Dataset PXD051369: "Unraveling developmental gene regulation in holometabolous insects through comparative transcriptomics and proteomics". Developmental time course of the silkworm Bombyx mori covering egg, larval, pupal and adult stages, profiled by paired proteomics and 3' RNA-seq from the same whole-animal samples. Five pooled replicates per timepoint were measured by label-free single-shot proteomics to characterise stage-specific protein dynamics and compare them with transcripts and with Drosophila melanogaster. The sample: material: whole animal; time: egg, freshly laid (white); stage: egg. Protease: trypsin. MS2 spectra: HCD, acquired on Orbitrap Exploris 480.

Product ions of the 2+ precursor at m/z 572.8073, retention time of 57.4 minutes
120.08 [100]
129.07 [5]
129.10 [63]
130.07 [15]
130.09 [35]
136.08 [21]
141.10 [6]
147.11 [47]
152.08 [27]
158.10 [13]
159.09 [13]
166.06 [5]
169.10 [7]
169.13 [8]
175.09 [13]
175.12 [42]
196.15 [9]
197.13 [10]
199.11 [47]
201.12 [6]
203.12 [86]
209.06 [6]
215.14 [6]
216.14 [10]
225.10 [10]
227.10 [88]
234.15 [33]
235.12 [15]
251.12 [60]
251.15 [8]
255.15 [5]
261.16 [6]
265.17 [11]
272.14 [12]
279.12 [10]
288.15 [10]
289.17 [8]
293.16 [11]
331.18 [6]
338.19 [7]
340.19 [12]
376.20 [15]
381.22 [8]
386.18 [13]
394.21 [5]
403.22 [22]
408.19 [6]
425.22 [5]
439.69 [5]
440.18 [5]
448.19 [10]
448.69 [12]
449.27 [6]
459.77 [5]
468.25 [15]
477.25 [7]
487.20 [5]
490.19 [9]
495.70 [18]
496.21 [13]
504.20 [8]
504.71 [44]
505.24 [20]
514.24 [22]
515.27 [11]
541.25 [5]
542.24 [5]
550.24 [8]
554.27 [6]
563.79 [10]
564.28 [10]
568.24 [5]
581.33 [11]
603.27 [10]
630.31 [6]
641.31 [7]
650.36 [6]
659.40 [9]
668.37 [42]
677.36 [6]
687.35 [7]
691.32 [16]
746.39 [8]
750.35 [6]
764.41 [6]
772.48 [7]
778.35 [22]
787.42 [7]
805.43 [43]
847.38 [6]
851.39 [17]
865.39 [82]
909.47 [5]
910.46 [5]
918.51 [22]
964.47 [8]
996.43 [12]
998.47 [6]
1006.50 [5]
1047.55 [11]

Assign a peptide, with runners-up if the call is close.
PEIHSLSFSK
Assignment confidence: high

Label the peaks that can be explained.
mz,ion
120.08,immonium F
227.10,b2
129.10,y1-H2O
199.11,a2
147.11,y1
805.43,y7
668.37,y6
130.09,y1-NH3
234.15,y2
918.51,y8
403.22,y7++
468.25,y4
340.19,b3
581.33,y5
1047.55,y9
564.28,b5
216.14,y2-H2O
381.22,y3
746.39,b7-H2O
477.25,b4
787.42,y7-H2O
338.19,internal IHS
764.41,b7
650.36,y6-H2O
394.21,y7-H2O++
425.22,internal HSLS

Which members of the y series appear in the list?
y1, y2, y3, y4, y5, y6, y7, y8 and y9.

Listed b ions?
b2, b3, b4, b5 and b7.